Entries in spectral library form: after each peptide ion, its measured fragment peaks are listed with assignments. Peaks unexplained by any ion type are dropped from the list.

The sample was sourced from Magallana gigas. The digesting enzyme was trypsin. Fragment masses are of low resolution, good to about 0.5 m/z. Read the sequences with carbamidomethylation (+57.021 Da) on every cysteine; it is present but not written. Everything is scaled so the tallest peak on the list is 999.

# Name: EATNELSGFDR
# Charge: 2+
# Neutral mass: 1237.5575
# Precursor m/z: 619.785
peak,M/Z,I(rel),ion
1,290.23,135,y2
2,437.36,112,y3
3,469.41,58,y8^2
4,494.29,514,y4
5,495.26,93,y4 M+1
6,519.72,137,y9^2
7,527.21,639,b5-H2O
8,545.17,100,b5
9,581.27,999,y5
10,582.28,248,y5 M+1
11,611.01,732,parent-H2O^2
12,640.31,215,b6-H2O
13,658.36,111,b6
14,694.38,552,y6
15,695.37,180,y6 M+1
16,823.46,147,y7
17,824.36,64,y7 M+1
18,937.45,97,y8
19,1038.48,71,y9
Estimated confidence: 99%

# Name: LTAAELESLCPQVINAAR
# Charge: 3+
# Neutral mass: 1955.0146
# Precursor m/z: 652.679
peak,M/Z,I(rel),ion
1,431.29,181,y4
2,434.90,999,y8^2
3,455.90,119,b9-H2O^2
4,464.83,61,b9^2
5,486.27,92,b5
6,514.88,397,y9^2
7,544.34,473,y5
8,545.35,106,y5 M+1
9,581.42,51,b6-H2O
10,599.40,144,b6
11,614.97,675,y11^2
12,643.40,275,y6
13,644.36,71,y6 M+1
14,679.54,190,y12^2
15,706.99,380,b13^2
16,710.49,71,b7-H2O
17,728.48,320,b7
18,729.38,100,b7 M+1
19,736.05,169,y13^2
20,763.66,94,b14^2
21,797.36,73,b8-H2O
22,798.40,143,b8-NH3
23,815.44,55,b8
24,856.03,146,b16^2
25,868.49,555,y8
26,869.53,174,y8 M+1
27,871.50,51,y16^2
28,891.72,66,b17^2
29,910.50,125,b9-H2O
30,928.44,186,b9
31,929.46,57,b9 M+1
32,1028.46,44,y9
33,1070.48,103,b10-H2O
34,1071.59,62,b10-H2O M+1
35,1088.48,306,b10
36,1089.50,113,b10 M+1
Estimated confidence: 99%

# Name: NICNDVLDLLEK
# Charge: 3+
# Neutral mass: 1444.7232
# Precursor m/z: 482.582
peak,M/Z,I(rel),ion
1,251.79,258,y4^2 or b4^2
2,309.31,265,y5^2 or b5^2
3,358.77,538,b6^2
4,365.79,280,y6^2
5,415.27,238,y7^2 or b7^2
6,617.29,873,b5 or y5
7,666.38,116,y11^2
8,716.35,287,b6
9,730.48,999,y6
Estimated confidence: 99%